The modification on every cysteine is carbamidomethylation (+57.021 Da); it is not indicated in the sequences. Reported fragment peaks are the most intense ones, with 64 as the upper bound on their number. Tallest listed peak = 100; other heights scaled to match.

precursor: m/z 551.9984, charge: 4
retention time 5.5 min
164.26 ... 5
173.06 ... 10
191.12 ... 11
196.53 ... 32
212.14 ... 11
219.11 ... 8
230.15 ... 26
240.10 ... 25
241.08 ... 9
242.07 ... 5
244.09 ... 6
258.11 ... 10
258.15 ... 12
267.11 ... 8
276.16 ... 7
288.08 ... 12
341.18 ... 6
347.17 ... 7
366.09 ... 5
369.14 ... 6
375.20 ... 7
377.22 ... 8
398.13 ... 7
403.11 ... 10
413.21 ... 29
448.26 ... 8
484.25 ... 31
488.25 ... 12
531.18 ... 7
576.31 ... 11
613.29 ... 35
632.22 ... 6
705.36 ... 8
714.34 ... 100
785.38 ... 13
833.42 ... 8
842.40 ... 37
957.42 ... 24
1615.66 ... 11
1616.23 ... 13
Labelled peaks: 276.16 (y2) | 413.21 (y3) | 484.25 (y4) | 613.29 (y5) | 714.34 (y6) | 785.38 (y7) | 842.40 (y8) | 957.42 (y9) | 230.15 (b2) | 377.22 (b3) | 448.26 (b4) | 576.31 (b5) | 705.36 (b6) | 833.42 (b7) | 258.15 (y2-H2O) | 212.14 (b2-H2O) | 173.06 (int. DG) | 191.12 (int. FA-CO) | 219.11 (int. FA) | 240.10 (int. QE-H2O) | 244.09 (int. QD) | 258.11 (int. QE) | 288.08 (int. DGD) | 347.17 (int. FAQ) | 403.11 (int. DGDD)
Top hit: TKFAQEQQDGDDGATEAHEK (firm)
Formula: C90H137N27O38; Matched intensity: 77%; Bonds covered: 14 of 19; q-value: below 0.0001; Protein: Uncharacterized protein (SMACR_03465, A0A8S8ZXP4); Protein positions: 462-481; Taxon: Sordaria macrospora

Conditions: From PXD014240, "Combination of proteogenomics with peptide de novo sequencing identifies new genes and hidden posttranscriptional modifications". The origin of the sample is Sordaria macrospora. Sample conditions: strain: R19027 (wild type); genotype: wild type; genome: PRJNA391581; material: mycelium; time: 7 days; medium: BMM liquid medium; method: trypsin digestion, pH 8. Proteolysis: trypsin.